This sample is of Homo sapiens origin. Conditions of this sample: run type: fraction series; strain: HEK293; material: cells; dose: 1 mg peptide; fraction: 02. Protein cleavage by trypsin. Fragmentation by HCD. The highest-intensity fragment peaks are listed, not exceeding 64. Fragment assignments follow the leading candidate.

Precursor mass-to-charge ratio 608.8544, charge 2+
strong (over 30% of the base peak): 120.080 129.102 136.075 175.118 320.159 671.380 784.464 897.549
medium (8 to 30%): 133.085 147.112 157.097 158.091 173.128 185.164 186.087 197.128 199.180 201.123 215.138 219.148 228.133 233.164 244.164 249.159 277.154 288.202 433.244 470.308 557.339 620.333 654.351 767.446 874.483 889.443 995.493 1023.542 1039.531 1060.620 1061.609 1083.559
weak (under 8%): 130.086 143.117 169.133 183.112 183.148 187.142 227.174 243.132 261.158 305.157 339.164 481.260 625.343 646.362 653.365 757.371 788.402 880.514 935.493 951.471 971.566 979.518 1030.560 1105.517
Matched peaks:
129.10: a1
136.08: imm(Y)
157.10: b1
158.09: y1-NH3
169.13: internal PV-CO
175.12: y1
197.13: internal PV
199.18: internal LI-CO
227.17: internal LI
228.13: internal IN
249.16: internal YL-CO
277.15: internal YL
320.16: b2
433.24: b3
470.31: y4
557.34: y5
653.37: y6-H2O
654.35: y6-NH3
671.38: y6
784.46: y7
880.51: y8-NH3
897.55: y8
1060.62: y9
Candidate sequences:
- [Carbamyl]-LYLINSPVVR (confident)
PTMs: carbamylation on the N-terminus; Elemental formula: C56H93N15O15; Calculated mass: 1215.6976 Da; Mass error: -2.7 ppm; Matched intensity: 64%; Bond coverage: 7 of 9; Protein match: Isoleucine--tRNA ligase, cytoplasmic (IARS1, P41252); Location: 625-634; Species: Homo sapiens; Precursor neutral mass: 1215.694 Da; Order not shown by the fragments: P7-V9